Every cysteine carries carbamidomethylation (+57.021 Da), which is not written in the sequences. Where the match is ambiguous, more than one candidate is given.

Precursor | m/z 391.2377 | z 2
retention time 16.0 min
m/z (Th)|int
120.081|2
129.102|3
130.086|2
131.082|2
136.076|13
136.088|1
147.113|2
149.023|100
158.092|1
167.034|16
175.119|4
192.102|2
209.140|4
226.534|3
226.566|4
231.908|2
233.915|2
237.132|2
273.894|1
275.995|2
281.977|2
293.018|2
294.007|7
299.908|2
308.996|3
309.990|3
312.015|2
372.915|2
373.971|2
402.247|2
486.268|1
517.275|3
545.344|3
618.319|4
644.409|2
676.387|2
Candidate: HVLLSGR
Probability: 0.90
Close rivals: none in contention
Formula: C34H60N12O9 | Monoisotopic mass: 780.4606 Da | From protein: Glycylpeptide N-tetradecanoyltransferase (FOMPIDRAFT_1032890, S8F0T4) | Residues: 393-399 | Order not shown by the fragments: L3-G6
Fragment assignments:
m/z 158.092: y1-NH3
m/z 175.119: y1
m/z 209.140: a2
m/z 237.132: b2
m/z 545.344: y5
m/z 644.409: y6

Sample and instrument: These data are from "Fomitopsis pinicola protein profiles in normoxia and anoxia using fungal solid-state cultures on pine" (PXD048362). The analysed material came from Fomitopsis pinicola. Proteins run briefly into SDS-PAGE, excised as a single band, trypsin digested; peptides analysed by LC-MS/MS on an Orbitrap (Q-Exactive HF / Exploris 480). Protease used: trypsin. Measured on Orbitrap Exploris 480.